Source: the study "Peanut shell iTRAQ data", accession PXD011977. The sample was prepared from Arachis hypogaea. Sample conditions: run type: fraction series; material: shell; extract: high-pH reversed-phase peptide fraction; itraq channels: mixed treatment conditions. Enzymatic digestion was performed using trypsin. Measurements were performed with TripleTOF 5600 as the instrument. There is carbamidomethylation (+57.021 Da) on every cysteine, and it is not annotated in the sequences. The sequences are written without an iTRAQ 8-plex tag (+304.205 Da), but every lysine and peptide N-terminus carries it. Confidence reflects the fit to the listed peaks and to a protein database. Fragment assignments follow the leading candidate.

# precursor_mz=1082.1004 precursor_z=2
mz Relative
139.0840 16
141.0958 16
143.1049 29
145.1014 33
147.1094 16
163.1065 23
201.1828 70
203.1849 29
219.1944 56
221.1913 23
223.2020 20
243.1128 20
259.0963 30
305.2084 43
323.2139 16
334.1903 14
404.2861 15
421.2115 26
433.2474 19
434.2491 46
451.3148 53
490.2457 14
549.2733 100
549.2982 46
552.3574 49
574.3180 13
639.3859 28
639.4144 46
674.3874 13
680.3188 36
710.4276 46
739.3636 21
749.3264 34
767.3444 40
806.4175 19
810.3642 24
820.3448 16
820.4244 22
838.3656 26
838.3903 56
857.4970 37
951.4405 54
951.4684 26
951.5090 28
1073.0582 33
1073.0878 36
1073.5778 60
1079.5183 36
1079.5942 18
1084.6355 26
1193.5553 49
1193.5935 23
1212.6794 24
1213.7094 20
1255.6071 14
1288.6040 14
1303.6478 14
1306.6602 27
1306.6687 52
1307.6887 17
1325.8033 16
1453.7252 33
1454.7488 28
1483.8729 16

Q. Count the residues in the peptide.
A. The peptide is 14 residues long.

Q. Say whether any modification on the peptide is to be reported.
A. None.

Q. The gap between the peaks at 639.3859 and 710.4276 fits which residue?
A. The residue mass of alanine (A) is 71.0371, which matches the gap of 71.0417.

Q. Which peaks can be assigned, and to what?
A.
| m/z | ion |
|---|---|
| 451.3148 | y1 +K |
| 552.3574 | y2 +T |
| 639.3859 | y3 +S |
| 710.4276 | y4 +A |
| 857.4970 | y5 +F |
| 1084.6355 | y7 +NL |
| 1212.6794 | y8 +Q |
| 434.2491 | b1 +E |
| 549.2733 | b2 +D |
| 680.3188 | b3 +M |
| 767.3444 | b4 +S |
| 838.3903 | b5 +A |
| 951.4684 | b6 +L |
| 1079.5183 | b7 +Q |
| 1193.5935 | b8 +N |
| 1306.6602 | b9 +L |
| 1453.7252 | b10 +F |
| 749.3264 | b4-H2O |
| 1073.0878 | p-H2O²⁺ |
| 1073.5778 | p-NH3²⁺ |
| 305.2084 | cleaved tag |

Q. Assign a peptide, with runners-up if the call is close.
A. {"EDMSALQNLFASTK": 0.99}

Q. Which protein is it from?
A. WIT1/2 N-terminal helical bundle domain-containing protein (Ahy_A03g016214, A0A445E2K3), residues 324 to 337 (shared; other genes: 1).

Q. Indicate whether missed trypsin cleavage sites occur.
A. None were missed.